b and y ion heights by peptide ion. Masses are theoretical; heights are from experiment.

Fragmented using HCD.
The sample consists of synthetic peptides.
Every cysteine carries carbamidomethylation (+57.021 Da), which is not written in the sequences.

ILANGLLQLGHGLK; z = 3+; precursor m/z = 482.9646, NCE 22
147.113 | 1 y(1)
227.175 | 25 b(2)
227.642 | 1 y(4)²⁺
256.153 | 1 y(5)²⁺
260.197 | 1 y(2)
298.213 | 2 b(3)
312.695 | 1 y(6)²⁺
317.218 | 2 y(3)
376.724 | 1 y(7)²⁺
412.255 | 1 b(4)
433.266 | 2 y(8)²⁺
454.277 | 1 y(4)
469.277 | 2 b(5)
489.808 | 1 y(9)²⁺
511.299 | 4 y(5)
518.319 | 5 y(10)²⁺
565.838 | 1 b(11)²⁺
575.341 | 9 y(11)²⁺
582.361 | 1 b(6)
594.348 | 1 b(12)²⁺
610.859 | 100 y(12)²⁺
624.383 | 3 y(6)
650.890 | 1 b(13)²⁺
667.401 | 31 y(13)²⁺
695.445 | 1 b(7)
752.441 | 3 y(7)
823.504 | 1 b(8)
865.525 | 2 y(8)
978.609 | 1 y(9)
1035.631 | 1 y(10)
1149.674 | 1 y(11)
1187.690 | 1 b(12)

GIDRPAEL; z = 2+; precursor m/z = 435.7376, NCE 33
132.102 | 33 y(1)
171.113 | 11 b(2)
221.624 | 1 b(4)²⁺
261.145 | 1 y(2)
270.150 | 2 b(5)²⁺
286.140 | 1 b(3)
305.669 | 2 b(6)²⁺
370.190 | 2 b(7)²⁺
429.234 | 6 y(4)
442.241 | 15 b(4)
539.294 | 2 b(5)
585.336 | 18 y(5)
610.331 | 22 b(6)
700.362 | 100 y(6)
739.373 | 47 b(7)
813.446 | 1 y(7)

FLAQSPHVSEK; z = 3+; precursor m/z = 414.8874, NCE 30
147.113 | 29 y(1)
261.160 | 32 b(2)
276.155 | 4 y(2)
300.161 | 11 y(5)²⁺
332.197 | 4 b(3)
348.687 | 16 y(6)²⁺
363.187 | 24 y(3)
392.203 | 26 y(7)²⁺
456.233 | 19 y(8)²⁺
462.256 | 17 y(4)
484.253 | 2 b(9)²⁺
491.751 | 95 y(9)²⁺
548.293 | 33 y(10)²⁺
599.315 | 24 y(5)
696.367 | 77 y(6)
783.400 | 100 y(7)
911.458 | 11 y(8)
982.495 | 5 y(9)

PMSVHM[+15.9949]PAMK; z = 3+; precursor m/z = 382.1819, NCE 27
147.113 | 100 y(1)
223.625 | 5 y(4)²⁺
229.101 | 7 b(2)
276.634 | 95 b(5)²⁺
278.153 | 25 y(2)
316.133 | 6 b(3)
349.190 | 17 y(3)
350.151 | 44 b(6)²⁺
365.672 | 30 y(6)²⁺
415.201 | 26 b(4)
415.207 | 26 y(7)²⁺
434.196 | 35 b(8)²⁺
458.723 | 33 y(8)²⁺
524.243 | 53 y(9)²⁺
552.260 | 23 b(5)
593.279 | 21 y(5)
730.337 | 17 y(6)

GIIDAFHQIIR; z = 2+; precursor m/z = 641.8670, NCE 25
171.113 | 18 b(2)
175.119 | 17 y(1)
284.197 | 9 b(3)
288.203 | 9 y(2)
333.706 | 4 y(5)²⁺
399.224 | 9 b(4)
401.287 | 10 y(3)
407.240 | 3 y(6)²⁺
442.759 | 21 y(7)²⁺
470.261 | 11 b(5)
498.269 | 1 b(9)²⁺
500.272 | 36 y(8)²⁺
529.346 | 24 y(4)
556.814 | 100 y(9)²⁺
613.356 | 4 y(10)²⁺
617.329 | 6 b(6)
666.405 | 48 y(5)
754.388 | 11 b(7)
813.473 | 32 y(6)
882.447 | 6 b(8)
884.510 | 18 y(7)
995.531 | 6 b(9)
999.537 | 40 y(8)
1108.615 | 9 b(10)
1112.621 | 14 y(9)

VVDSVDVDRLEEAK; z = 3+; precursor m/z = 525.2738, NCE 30
147.113 | 11 y(1)
199.144 | 12 b(2)
218.150 | 11 y(2)
314.171 | 2 b(3)
347.193 | 3 y(3)
476.235 | 2 y(4)
480.261 | 4 y(8)²⁺
493.251 | 2 b(9)²⁺
537.775 | 5 y(9)²⁺
587.309 | 8 y(10)²⁺
630.825 | 19 y(11)²⁺
688.339 | 100 y(12)²⁺
737.873 | 28 y(13)²⁺
745.420 | 2 y(6)
860.447 | 2 y(7)
1074.543 | 3 y(9)

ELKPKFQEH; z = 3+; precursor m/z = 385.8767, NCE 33
156.077 | 100 y(1)
280.627 | 3 y(4)²⁺
285.119 | 16 y(2)
344.674 | 5 y(5)²⁺
393.201 | 36 y(6)²⁺
413.178 | 10 y(3)
457.248 | 8 y(7)²⁺
500.777 | 2 b(8)²⁺
560.246 | 34 y(4)
688.341 | 16 y(5)
785.394 | 15 y(6)

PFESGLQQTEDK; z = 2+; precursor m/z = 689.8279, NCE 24
147.113 | 11 y(1)
245.128 | 80 b(2)
262.140 | 21 y(2)
374.171 | 61 b(3)
391.182 | 9 y(3)
461.203 | 22 b(4)
492.230 | 19 y(4)
503.246 | 1 y(9)²⁺
518.225 | 7 b(5)
567.767 | 2 y(10)²⁺
620.289 | 19 y(5)
631.309 | 18 b(6)
641.302 | 16 y(11)²⁺
748.347 | 30 y(6)
759.367 | 12 b(7)
861.431 | 13 y(7)
887.426 | 10 b(8)
918.453 | 36 y(8)
988.473 | 6 b(9)
1005.485 | 76 y(9)
1117.516 | 14 b(10)
1134.527 | 100 y(10)
1232.543 | 10 b(11)
1281.596 | 31 y(11)

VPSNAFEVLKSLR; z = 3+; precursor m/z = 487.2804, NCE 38
175.119 | 32 y(1)
197.128 | 11 b(2)
252.169 | 6 y(4)²⁺
284.160 | 1 b(3)
288.203 | 9 y(2)
308.711 | 10 y(5)²⁺
358.245 | 9 y(6)²⁺
375.235 | 71 y(3)
398.203 | 1 b(4)
422.766 | 10 y(7)²⁺
469.241 | 3 b(5)
496.300 | 30 y(8)²⁺
503.330 | 100 y(4)
531.819 | 25 y(9)²⁺
588.840 | 20 y(10)²⁺
616.414 | 93 y(5)
632.356 | 46 y(11)²⁺
680.883 | 6 y(12)²⁺
715.482 | 62 y(6)
745.352 | 7 b(7)
844.525 | 69 y(7)
991.594 | 49 y(8)
1062.631 | 22 y(9)
1176.674 | 7 y(10)
1263.706 | 9 y(11)

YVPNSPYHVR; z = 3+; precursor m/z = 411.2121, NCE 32
175.119 | 27 y(1)
206.127 | 5 y(3)²⁺
263.139 | 16 b(2)
274.187 | 21 y(2)
287.658 | 3 y(4)²⁺
336.185 | 27 y(5)²⁺
360.192 | 1 b(3)
379.701 | 15 y(6)²⁺
411.246 | 42 y(3)
436.722 | 7 y(7)²⁺
485.249 | 20 y(8)²⁺
574.310 | 25 y(4)
671.362 | 100 y(5)
758.394 | 69 y(6)
872.437 | 66 y(7)

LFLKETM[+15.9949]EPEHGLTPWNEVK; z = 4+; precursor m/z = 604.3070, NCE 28
147.113 | 11 y(1)
246.181 | 14 y(2)
261.160 | 34 b(2)
375.224 | 2 y(3)
386.703 | 34 y(6)²⁺
437.223 | 3 y(11)³⁺
437.227 | 3 y(7)²⁺
476.899 | 3 b(12)³⁺
489.267 | 18 y(4)
514.594 | 4 b(13)³⁺
590.809 | 9 y(10)²⁺
631.381 | 2 b(5)
675.346 | 16 y(5)
680.995 | 24 y(17)³⁺
686.334 | 4 b(11)²⁺
703.857 | 15 y(12)²⁺
714.845 | 9 b(12)²⁺
718.689 | 100 y(18)³⁺
732.429 | 2 b(6)
767.712 | 74 y(19)³⁺
768.378 | 71 y(13)²⁺
771.387 | 16 b(13)²⁺
772.399 | 53 y(6)
821.911 | 21 b(14)²⁺
841.896 | 3 y(14)²⁺
873.446 | 6 y(7)
892.420 | 4 y(15)²⁺
956.941 | 14 y(16)²⁺
1020.988 | 4 y(17)²⁺
1043.552 | 5 y(9)